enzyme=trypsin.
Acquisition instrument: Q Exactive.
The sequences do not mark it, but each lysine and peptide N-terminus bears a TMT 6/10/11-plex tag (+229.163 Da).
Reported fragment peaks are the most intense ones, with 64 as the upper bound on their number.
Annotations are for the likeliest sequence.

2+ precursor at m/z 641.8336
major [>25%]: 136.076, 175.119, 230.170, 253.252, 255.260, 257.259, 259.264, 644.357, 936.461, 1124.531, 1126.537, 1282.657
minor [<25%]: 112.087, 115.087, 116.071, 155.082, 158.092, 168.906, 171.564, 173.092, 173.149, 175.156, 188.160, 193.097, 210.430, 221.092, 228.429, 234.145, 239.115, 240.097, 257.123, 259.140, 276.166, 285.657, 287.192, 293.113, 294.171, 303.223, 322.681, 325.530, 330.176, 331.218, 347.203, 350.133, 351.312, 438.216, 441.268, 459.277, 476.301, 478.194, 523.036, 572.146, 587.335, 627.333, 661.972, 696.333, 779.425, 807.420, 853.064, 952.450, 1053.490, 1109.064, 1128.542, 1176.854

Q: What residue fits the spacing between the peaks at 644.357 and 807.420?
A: A gap of 163.063 fits tyrosine (Y), residue mass 163.063.

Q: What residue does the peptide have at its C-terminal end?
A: It is arginine (R).

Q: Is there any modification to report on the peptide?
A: None to report.

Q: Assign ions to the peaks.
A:
y1	175.12
y2	276.17
y3	347.20
y6	696.33
y8	952.45
b1	331.22
b2	459.28
b3	587.34
b4	644.36
b5	807.42
b6	936.46
y1-NH3	158.09
y2-NH3	259.14
y3-NH3	330.18
b2-H2O	441.27
b4-NH3	627.33
a1	303.22
a5	779.43
parent	1282.66
int GYE	350.13
int QGYE	478.19
immonium R-NH3	112.09
immonium Y	136.08
intact tag	230.17

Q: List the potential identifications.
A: TQQGYEATR (high)

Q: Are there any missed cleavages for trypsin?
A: No missed cleavages.